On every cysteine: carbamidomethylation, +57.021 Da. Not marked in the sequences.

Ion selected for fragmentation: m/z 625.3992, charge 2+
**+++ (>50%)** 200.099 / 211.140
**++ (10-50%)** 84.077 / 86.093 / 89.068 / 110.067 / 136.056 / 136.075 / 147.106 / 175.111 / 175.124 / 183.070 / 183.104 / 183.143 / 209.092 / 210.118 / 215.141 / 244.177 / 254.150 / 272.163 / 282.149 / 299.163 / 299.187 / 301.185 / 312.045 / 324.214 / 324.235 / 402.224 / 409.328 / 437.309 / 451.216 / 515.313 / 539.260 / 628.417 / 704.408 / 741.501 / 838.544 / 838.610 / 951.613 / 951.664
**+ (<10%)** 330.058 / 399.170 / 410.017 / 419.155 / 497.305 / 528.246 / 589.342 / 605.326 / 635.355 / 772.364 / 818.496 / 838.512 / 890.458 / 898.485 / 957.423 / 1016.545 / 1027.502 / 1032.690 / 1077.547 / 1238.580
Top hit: AQVLPLILTGPK
Assignment confidence: highly likely, 90%
Mods: none; Elemental formula: C59H104N14O15; Matched intensity: 30%; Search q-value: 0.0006; Measured neutral mass: 1248.784 Da
Peak labels: b2 at 200.099; y8 at 838.544; Imm-L/I at 86.093; y4 at 402.224; y5 at 515.313; b3-NH3 at 282.149; y9 at 951.613; y3 at 301.185; y7 at 741.501; y5-H2O at 497.305; y10-H2O at 1032.690

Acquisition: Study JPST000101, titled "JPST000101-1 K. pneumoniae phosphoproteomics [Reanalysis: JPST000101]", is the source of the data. Derived from Klebsiella pneumoniae. Sample details: extract: phosphopeptide enrichment. Digestion of the proteins employed trypsin. For these measurements the instrument was TripleTOF 5600.